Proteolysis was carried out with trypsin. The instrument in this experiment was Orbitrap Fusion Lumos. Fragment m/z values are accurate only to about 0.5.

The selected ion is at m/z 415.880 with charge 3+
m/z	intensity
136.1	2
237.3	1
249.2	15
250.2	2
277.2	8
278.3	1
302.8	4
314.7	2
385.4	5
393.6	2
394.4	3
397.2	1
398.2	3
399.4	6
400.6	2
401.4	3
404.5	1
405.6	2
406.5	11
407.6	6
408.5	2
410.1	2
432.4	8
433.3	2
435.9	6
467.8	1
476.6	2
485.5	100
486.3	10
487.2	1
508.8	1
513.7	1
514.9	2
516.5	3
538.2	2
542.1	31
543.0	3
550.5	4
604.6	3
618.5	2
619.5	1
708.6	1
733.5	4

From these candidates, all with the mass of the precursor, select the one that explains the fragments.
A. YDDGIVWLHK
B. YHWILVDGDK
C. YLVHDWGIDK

Selected: C, YLVHDWGIDK.

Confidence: very strong, 99%
Explained peaks:
  485.5 y(8)^2+
  542.1 y(9)^2+
  249.2 a(2)
  277.2 b(2)
  432.4 y(4)
  435.9 y(7)^2+
  550.5 b(9)^2+
  733.5 y(6)
  410.1 precursor-H2O^3+
  433.3 y(4) iso1